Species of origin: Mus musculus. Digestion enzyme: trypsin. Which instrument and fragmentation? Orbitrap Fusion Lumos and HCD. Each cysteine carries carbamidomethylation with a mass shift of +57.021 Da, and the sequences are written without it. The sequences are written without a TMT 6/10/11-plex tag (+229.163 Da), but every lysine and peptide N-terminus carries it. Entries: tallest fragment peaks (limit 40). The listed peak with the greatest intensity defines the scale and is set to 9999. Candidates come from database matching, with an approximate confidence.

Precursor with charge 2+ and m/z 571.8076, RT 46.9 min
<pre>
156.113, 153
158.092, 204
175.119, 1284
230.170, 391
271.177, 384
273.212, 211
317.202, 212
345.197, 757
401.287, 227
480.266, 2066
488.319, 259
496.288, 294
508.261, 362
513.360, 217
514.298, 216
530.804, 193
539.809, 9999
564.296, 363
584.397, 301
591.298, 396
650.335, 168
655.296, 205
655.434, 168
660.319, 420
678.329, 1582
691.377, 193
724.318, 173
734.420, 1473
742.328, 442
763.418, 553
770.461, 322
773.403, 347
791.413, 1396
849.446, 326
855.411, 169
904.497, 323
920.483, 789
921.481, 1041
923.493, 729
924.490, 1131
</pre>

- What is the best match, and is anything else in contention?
  DYM(+15.99)SIIR
P(correct): 99%

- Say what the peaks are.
  158.092 (y(1)-17), 175.119 (y(1)), 230.170 (cleaved tag), 271.177 (y(2)-17), 317.202 (a(1)), 345.197 (b(1)), 401.287 (y(3)), 480.266 (a(2)), 488.319 (y(4)), 508.261 (b(2)), 539.809 (precursor-64^2), 591.298 (b(3)-64), 655.296 (b(3)), 678.329 (b(4)-64), 724.318 (b(4)-18), 734.420 (y(6)-64), 742.328 (b(4)), 791.413 (b(5)-64), 855.411 (b(5)), 904.497 (b(6)-64)